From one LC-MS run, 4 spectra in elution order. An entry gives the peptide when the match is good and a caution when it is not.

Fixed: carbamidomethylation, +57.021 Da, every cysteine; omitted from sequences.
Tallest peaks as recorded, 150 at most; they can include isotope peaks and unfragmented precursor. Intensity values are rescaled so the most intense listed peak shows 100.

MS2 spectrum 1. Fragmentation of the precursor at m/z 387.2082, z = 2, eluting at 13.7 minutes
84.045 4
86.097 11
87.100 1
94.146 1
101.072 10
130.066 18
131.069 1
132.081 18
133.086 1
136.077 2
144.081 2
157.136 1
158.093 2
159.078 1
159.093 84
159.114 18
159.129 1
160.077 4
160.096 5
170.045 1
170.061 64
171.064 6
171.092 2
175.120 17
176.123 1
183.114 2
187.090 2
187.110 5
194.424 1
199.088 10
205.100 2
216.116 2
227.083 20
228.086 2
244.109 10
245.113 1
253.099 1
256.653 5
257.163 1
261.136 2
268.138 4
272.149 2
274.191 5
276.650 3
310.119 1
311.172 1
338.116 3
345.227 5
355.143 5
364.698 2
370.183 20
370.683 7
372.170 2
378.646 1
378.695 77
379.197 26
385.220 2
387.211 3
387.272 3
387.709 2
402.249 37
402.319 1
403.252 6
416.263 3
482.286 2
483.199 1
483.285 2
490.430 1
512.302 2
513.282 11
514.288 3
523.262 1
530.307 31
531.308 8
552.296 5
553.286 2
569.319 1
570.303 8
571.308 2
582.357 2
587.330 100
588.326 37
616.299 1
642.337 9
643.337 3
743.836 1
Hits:
#1 WGQGVAR: 0.80
#2 WGQGAVR: 0.10
The peaks leave doubt about the order of one residue pair.
Peak identities (best match):
84.045	Imm-Q-NH3
101.072	Imm-Q
158.093	y1-NH3
159.093	Imm-W
175.120	y1
176.123	y1 13C
216.116	a2
244.109	b2
245.113	b2 13C
345.227	y3
355.143	b3-NH3
372.170	b3
378.695	precursor-NH3(2+)
379.197	precursor-NH3(2+) 13C
385.220	y4-NH3
387.211	precursor(2+)
387.709	precursor(2+) 13C
402.249	y4
403.252	y4 13C
513.282	y5-NH3
514.288	y5-NH3 13C
530.307	y5
531.308	y5 13C
570.303	y6-NH3
571.308	y6-NH3 13C
587.330	y6

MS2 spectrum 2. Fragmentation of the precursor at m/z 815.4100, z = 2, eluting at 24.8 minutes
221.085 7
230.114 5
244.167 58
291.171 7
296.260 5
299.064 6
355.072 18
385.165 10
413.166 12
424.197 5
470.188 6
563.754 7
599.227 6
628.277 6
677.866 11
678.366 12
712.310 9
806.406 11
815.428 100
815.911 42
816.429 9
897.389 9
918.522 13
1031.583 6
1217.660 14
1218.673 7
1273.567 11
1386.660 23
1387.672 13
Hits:
#1 GSMHGEIGQTQFLPK: 0.99
Backbone bonds with an ion: 10 of 14
Peak identities:
230.114	internal QT
244.167	y2
385.165	b8(2+)
413.166	b4
470.188	b5
563.754	b11(2+)
599.227	b6
628.277	b12-H2O(2+)
677.866	y12(2+)
678.366	y12(2+) 13C
712.310	b7
806.406	precursor-H2O(2+)
897.389	b9
918.522	y8
1031.583	y9
1217.660	y11
1218.673	y11 13C
1273.567	b12
1386.660	b13
1387.672	b13 13C

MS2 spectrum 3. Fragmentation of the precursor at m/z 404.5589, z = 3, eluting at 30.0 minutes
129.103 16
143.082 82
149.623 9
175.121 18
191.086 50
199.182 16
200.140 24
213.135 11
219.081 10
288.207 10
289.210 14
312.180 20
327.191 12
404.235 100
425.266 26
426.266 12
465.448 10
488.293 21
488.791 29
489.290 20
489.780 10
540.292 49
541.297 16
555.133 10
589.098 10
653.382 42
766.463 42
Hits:
#1 SMQVLLDLHR: 0.98
Backbone bonds with an ion: 7 of 9
Peak identities:
175.121	y1
191.086	a2
213.135	y3(2+)
219.081	b2
312.180	y2
327.191	y5(2+)
425.266	y3
426.266	y3 13C
488.293	y8-H2O(2+)
488.791	y8-NH3(2+)
489.290	y8-NH3(2+) 13C
540.292	y4
541.297	y4 13C
653.382	y5
766.463	y6

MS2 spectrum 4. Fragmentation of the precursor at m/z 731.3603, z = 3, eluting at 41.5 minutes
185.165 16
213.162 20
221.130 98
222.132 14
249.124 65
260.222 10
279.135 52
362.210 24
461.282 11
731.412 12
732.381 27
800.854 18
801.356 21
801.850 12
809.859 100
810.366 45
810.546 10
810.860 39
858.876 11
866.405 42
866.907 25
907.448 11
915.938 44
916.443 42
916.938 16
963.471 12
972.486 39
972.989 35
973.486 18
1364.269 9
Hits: unassigned

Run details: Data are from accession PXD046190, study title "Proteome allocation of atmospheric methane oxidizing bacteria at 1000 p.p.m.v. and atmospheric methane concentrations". Species in the dataset: Methylocystis rosea SV97 and Methylocapsa palsarum. Recorded for this sample: strain: MG08; material: cells from filter culture. Protease for the digest: trypsin. Instrument: Orbitrap Exploris 480 (fragmentation by HCD).